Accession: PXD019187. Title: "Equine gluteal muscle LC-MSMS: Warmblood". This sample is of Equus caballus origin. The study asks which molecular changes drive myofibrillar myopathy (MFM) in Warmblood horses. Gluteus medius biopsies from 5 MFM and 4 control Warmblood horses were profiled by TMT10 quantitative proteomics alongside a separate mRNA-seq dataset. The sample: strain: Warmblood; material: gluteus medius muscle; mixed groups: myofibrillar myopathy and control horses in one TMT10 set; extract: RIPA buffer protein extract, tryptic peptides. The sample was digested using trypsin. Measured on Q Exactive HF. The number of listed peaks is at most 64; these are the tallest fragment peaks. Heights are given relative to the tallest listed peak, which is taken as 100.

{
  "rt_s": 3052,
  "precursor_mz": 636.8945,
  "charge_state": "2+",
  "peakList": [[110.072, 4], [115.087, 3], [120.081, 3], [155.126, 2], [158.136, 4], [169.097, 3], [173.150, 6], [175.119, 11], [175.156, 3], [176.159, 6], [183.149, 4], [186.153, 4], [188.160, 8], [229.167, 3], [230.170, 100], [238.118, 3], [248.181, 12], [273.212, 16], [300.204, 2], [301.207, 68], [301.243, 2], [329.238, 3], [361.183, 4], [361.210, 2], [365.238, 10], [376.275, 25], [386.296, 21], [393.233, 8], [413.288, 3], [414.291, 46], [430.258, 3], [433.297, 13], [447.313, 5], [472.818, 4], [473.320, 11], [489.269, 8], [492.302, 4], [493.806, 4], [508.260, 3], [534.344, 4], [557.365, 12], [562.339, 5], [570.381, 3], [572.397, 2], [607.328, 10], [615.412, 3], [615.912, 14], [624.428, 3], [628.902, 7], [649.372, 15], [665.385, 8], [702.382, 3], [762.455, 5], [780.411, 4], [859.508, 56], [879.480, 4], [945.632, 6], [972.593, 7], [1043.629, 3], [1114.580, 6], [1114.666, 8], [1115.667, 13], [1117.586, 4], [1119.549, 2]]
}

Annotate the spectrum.
- 376.275: y1
- 433.297: y2
- 562.339: y3
- 649.372: y4
- 762.455: y5
- 859.508: y6
- 430.258: y6^2+
- 972.593: y7
- 301.207: b1
- 414.291: b2
- 624.428: b4
- 273.212: a1
- 386.296: a2
- 230.170: cleaved tag

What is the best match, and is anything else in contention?
(+229.16)-AIPLSEGK(+229.16)
Assignment confidence: secure, 99%
Also possible: none in contention

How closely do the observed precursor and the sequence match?
Error -8.7 ppm vs. calculated m/z 636.9000.